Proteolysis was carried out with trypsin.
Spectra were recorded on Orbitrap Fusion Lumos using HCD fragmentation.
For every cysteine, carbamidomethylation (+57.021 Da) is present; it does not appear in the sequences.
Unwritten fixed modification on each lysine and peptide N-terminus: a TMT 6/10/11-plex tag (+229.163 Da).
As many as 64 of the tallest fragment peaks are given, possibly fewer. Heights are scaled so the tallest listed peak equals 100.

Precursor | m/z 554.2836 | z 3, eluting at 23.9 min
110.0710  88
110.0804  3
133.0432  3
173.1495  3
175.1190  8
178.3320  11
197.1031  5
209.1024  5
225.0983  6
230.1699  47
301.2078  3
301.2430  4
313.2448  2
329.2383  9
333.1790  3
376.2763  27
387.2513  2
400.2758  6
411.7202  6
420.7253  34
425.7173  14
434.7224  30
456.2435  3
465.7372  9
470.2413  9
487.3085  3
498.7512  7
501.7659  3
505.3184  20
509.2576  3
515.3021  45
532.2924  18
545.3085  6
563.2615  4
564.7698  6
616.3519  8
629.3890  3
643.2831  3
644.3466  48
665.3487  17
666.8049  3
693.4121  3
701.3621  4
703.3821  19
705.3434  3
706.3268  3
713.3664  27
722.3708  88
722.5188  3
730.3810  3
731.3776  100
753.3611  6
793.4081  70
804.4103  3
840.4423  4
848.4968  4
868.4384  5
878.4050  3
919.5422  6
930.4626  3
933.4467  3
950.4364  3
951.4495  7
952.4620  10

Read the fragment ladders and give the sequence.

Taking the precursor at m/z 554.2836 with its charge of 3+, we get a neutral mass of 1659.829 Da.

y ladder (C-terminus first), start = water + proton (19.018):
y1 376.2763: +357.2585 = K(+229.16)
y2 505.3184: +129.0421 = E
y3 665.3487: +160.0303 = C(+57.02)
y4 722.3708: +57.0221 = G
y5 793.4081: +71.0373 = A
y6 930.4626: +137.0545 = H
Step from the last y ion to MH+: 730.37 = a gap of unknown composition

The b series goes from the N-terminus, and its starting value is a proton (1.007):
b1 329.2383: +328.2310 = V with the terminal +229.16
b2 400.2758: +71.0375 = A
b3 515.3021: +115.0263 = D
b4 644.3466: +129.0445 = E
b5 731.3776: +87.0310 = S
b6 868.4384: +137.0608 = H

The match is the peptide VADESHAGCEK. Its calculated mass is 1659.829 Da.

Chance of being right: 99%
Assignments:
110.0710  imm H
133.0432  imm C(cam)
197.1031  internal SH-CO
209.1024  internal HA
225.0983  internal SH
230.1699  intact tag
301.2430  a1
329.2383  b1
333.1790  y3^2
376.2763  y1
400.2758  b2
425.7173  b6-H2O^2
434.7224  b6^2
465.7372  y6^2
470.2413  b7^2
487.3085  a3
498.7512  b8^2
505.3184  y2
509.2576  y7^2
515.3021  b3
564.7698  y8-H2O^2
616.3519  a4
643.2831  b10^2
644.3466  b4
665.3487  y3
666.8049  y10^2
703.3821  a5
705.3434  y4-NH3
713.3664  b5-H2O
722.3708  y4
731.3776  b5
793.4081  y5
840.4423  a6
868.4384  b6
930.4626  y6